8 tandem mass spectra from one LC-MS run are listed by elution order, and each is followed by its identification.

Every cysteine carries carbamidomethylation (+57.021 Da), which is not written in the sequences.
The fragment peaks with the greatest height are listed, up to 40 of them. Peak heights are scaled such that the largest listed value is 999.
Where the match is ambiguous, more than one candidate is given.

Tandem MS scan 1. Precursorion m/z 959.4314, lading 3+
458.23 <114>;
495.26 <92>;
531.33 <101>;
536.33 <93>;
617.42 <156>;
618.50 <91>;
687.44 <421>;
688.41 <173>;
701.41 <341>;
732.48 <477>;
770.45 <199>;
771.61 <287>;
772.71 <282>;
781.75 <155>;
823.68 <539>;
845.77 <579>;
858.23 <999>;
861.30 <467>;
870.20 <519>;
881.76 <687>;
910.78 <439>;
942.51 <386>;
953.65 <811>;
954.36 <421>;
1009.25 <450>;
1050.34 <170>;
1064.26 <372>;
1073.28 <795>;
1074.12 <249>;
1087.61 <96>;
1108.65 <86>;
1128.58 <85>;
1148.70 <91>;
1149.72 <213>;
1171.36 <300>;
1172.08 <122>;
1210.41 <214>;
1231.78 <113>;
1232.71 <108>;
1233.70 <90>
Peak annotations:
ion	m/z
b4+	458.23
y5+	536.33
y6-H2O+	617.42
b13++	701.41
y7+	732.48
b15++	823.68
y24+++	845.77
b25+++	881.76
b26+++	910.78
p-H2O+++	953.65
b19++	1009.25
b20++	1073.28
b22++	1171.36
y23++	1210.41
y12+	1231.78
y12+ M+1	1232.71
Candidates, best first:
#1 REGDNSSSRPAEDEDVGSKQPVTEASE (confidence 90%)
Theoretical neutral mass: 2875.2704 Da
Precursor error: +0.7 ppm

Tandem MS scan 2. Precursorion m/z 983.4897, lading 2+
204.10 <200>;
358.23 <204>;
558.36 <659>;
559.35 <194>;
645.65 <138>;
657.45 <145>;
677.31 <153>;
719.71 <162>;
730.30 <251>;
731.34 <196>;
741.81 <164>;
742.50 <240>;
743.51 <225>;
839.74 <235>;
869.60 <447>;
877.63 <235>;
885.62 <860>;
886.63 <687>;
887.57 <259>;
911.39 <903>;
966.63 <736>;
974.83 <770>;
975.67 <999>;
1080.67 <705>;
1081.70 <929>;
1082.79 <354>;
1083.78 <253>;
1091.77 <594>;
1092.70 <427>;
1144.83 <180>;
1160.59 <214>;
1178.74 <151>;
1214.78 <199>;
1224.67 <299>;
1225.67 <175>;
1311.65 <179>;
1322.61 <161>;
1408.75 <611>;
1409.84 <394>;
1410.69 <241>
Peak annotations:
ion	m/z
y5+	558.36
y5+ M+1	559.35
b6+	742.50
p-H2O++	974.83
b10-H2O+	1178.74
y11+	1224.67
y11+ M+1	1225.67
b12+	1408.75
b12+ M+1	1409.84
Candidates, best first:
#1 LSIQYHPDKNPDPEANK (confidence 90%)
Theoretical neutral mass: 1964.9592 Da
Precursor error: +2.9 ppm

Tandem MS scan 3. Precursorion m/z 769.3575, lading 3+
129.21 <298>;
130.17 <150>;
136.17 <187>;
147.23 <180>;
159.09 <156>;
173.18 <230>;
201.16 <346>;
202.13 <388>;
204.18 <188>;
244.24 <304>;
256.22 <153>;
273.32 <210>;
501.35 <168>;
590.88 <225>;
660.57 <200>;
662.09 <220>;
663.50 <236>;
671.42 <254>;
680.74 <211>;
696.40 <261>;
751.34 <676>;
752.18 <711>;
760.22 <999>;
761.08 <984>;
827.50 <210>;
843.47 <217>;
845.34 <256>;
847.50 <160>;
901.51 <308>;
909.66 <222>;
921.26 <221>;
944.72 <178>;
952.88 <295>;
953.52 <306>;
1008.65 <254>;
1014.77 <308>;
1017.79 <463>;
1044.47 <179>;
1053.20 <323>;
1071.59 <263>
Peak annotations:
ion	m/z
y1-H2O+	129.21
y1+	147.23
W immonium	159.09
b2+	202.13
y2+	244.24
b3-NH3+	256.22
b3+	273.32
y4+	501.35
y14++	845.34
y8+	901.51
y15++	909.66
y16++	952.88
y17-H2O++	1008.65
y9+	1014.77
y17++	1017.79
y18++	1053.20
b19-H2O++	1071.59
Candidates, best first:
#1 NSAESENM[Oxidation]NWILANSKPCPK (confidence 99%)
Theoretical neutral mass: 2305.0467 Da
Precursor error: +1.7 ppm

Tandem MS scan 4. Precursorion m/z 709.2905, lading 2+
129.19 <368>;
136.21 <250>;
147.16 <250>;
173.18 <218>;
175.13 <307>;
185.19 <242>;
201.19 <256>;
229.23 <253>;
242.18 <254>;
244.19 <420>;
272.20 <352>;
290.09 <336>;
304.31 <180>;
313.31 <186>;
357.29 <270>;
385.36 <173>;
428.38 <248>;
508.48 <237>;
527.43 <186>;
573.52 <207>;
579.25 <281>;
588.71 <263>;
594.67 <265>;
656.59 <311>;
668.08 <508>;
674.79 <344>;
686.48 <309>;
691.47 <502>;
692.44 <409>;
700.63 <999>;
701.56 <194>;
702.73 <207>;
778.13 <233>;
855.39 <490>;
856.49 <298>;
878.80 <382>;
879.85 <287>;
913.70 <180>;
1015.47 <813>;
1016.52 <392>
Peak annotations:
ion	m/z
Y immonium	136.21
y1+ or a2+	175.13
b2-H2O+	185.19
b3-H2O+	272.20
b3+	290.09
y2+	304.31
y6++	428.38
y7++	508.48
y4+	579.25
p-H2O++	700.63
y6+	855.39
y6+ M+1	856.49
y7+	1015.47
y7+ M+1	1016.52
Candidates, best first:
#1 SDSICYLCDER (confidence 99%)
Theoretical neutral mass: 1416.5650 Da
Precursor error: +1.0 ppm

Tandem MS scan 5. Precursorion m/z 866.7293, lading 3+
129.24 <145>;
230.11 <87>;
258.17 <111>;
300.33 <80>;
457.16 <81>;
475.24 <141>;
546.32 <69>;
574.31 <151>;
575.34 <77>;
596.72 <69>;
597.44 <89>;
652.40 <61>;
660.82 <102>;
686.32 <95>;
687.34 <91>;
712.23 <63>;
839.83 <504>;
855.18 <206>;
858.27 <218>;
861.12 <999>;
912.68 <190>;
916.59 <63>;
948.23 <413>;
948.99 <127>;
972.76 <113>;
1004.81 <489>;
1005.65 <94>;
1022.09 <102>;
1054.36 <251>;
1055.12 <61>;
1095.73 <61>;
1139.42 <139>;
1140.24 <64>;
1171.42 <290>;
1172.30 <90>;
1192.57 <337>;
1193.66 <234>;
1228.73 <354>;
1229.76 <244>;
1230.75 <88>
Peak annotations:
ion	m/z
a2+	230.11
b2+	258.17
b4-NH3+	475.24
b5-NH3+	574.31
b5-NH3+ M+1	575.34
y10++	596.72
y11++	660.82
b6-H2O+	686.32
y14++	855.18
p-H2O+++	861.12
y15++	912.68
y16++	948.23
y17++	1004.81
y18++	1054.36
y9+	1095.73
y20++	1171.42
y10+	1192.57
y10+ M+1	1193.66
Candidates, best first:
#1 QESM[Oxidation]VLADM[Oxidation]QLKPGEAWGYCPR (confidence 90%)
Theoretical neutral mass: 2597.1713 Da
Precursor error: -2.0 ppm

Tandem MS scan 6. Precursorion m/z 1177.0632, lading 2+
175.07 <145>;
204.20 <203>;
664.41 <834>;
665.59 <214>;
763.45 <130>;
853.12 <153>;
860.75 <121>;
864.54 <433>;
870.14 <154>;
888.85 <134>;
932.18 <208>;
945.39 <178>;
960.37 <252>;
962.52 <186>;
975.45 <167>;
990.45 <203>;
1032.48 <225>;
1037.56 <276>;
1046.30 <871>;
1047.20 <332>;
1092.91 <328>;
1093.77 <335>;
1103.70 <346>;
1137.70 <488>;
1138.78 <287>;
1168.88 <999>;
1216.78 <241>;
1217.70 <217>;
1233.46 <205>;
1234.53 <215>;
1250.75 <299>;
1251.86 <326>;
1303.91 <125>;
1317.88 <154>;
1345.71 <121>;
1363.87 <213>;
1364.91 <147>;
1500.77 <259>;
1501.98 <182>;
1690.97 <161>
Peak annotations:
ion	m/z
y1+	175.07
y6+	664.41
y6+ M+1	665.59
y7+	763.45
y16++	853.12
y8+	864.54
y17++	888.85
y18++	932.18
a10+ or y9-NH3+	962.52
b10+	990.45
y21++	1046.30
y22++ or b11+	1103.70
y11+	1137.70
y11+ M+1	1138.78
b12+	1216.78
b12+ M+1	1217.70
y12+	1250.75
b13+	1317.88
y13+	1363.87
y13+ M+1	1364.91
y14+	1500.77
Candidates, best first:
#1 FDGGNSAGFHLLTGDTVPASFSR (confidence 99%)
Theoretical neutral mass: 2352.1135 Da
Precursor error: -0.7 ppm

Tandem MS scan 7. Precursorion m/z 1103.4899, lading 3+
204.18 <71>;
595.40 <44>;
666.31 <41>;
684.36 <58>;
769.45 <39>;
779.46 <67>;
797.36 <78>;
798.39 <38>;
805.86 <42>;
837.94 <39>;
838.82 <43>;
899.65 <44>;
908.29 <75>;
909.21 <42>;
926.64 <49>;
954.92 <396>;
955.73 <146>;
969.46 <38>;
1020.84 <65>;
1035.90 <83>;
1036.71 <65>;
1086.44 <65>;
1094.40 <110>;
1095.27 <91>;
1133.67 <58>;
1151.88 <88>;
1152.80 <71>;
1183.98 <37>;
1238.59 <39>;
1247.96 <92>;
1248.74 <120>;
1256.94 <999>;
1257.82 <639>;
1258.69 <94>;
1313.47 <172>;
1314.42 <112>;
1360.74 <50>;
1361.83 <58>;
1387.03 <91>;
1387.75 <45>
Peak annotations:
ion	m/z
y5+	595.40
b6-H2O+	666.31
b6+	684.36
b7+	797.36
b7+ M+1	798.39
y21+++	805.86
y8+	926.64
y18++	1020.84
y19++ or a10+	1094.40
y20++	1151.88
y22-H2O++ or y22-NH3++	1247.96
y22++	1256.94
y23++	1313.47
y24++	1387.03
Candidates, best first:
#1 SDSSCFLPLDFENSSQDSQTHTTETTFVK (confidence 90%)
Theoretical neutral mass: 3307.4463 Da
Precursor error: +0.5 ppm

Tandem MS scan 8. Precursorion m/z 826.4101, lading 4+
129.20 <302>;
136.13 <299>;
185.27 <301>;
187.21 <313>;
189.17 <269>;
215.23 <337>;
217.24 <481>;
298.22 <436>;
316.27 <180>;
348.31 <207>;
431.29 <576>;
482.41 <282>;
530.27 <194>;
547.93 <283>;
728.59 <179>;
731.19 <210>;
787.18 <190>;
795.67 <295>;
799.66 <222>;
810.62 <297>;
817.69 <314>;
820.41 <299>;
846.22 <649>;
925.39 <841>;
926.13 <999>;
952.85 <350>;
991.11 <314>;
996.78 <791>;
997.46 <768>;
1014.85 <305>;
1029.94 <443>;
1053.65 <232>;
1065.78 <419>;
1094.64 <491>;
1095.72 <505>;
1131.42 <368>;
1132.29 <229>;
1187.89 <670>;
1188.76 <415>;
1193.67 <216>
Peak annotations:
ion	m/z
Y immonium	136.13
a2+	189.17
b2+	217.24
b3-H2O+	298.22
b3+	316.27
b4+	431.29
y4+	482.41
b5+	530.27
y13++	731.19
y14++	795.67
y8+	810.62
y15++	846.22
y25+++	925.39
y17++	952.85
y27+++	996.78
y28+++	1029.94
y10+	1053.65
y21++	1187.89
Candidates, best first:
#1 DTVDVSALKPCVLTLTEEDYNEGTAVAHVR (confidence 90%)
Theoretical neutral mass: 3301.6136 Da
Precursor error: -0.7 ppm

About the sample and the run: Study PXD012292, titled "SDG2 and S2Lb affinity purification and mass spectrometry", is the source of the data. The sample was obtained from Arabidopsis thaliana. Proteolysis: trypsin. Source instrument: Orbitrap Fusion. Fragment m/z values are accurate only to about 0.5.